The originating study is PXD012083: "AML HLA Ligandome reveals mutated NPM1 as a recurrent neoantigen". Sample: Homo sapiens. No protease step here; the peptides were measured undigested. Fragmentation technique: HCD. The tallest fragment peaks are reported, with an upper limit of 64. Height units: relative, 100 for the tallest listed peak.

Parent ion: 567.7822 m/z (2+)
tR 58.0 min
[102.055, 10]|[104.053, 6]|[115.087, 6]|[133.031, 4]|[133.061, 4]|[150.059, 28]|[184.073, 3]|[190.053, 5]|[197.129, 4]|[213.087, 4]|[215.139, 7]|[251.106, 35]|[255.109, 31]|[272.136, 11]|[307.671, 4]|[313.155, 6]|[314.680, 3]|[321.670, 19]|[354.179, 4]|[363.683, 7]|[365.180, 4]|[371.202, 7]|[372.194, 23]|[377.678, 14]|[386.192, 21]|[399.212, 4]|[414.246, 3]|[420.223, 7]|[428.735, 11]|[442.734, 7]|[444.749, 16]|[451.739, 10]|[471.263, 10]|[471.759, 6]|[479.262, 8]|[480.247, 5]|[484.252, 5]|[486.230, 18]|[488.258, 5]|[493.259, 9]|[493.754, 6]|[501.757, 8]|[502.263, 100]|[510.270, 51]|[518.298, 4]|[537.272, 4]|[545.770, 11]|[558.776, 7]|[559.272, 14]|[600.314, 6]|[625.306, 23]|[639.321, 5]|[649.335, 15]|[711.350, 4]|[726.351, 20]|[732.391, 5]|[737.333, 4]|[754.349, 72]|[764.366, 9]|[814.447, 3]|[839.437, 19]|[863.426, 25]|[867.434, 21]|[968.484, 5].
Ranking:
  DRVDREITM	very high
Mods: none
Elemental formula: C45H79N15O17S
Mass error: -0.1 ppm
Explained intensity: 59%
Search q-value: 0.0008
Source protein: Nuclear receptor corepressor 2 (NCOR2, Q9Y618)
Position in protein: 177-185
Taxon: Homo sapiens
Neutral mass: 1133.550 Da
Stretches of unproven order: none
Labelled peaks: {"imm(E)": 102.055, "imm(M)": 104.053, "y1": 150.059, "internal IT-H2O": 197.129, "internal IT": 215.139, "y2": 251.106, "b2-NH3": 255.109, "b2": 272.136, "b5-NH3++": 313.155, "b5++": 321.670, "b3-NH3": 354.179, "b3": 371.202, "b6-NH3++": 377.678, "b6++": 386.192, "b7++": 442.734, "b8-H2O++": 484.252, "b4": 486.230, "b8++": 493.259, "y8-NH3++": 501.757, "y8++": 510.270, "prec-H2O++": 558.776, "prec-NH3++": 559.272, "b5-NH3": 625.306, "y5": 649.335, "b6-NH3": 754.349, "y6": 764.366, "y7": 863.426, "b7-NH3": 867.434, "b8-NH3": 968.484}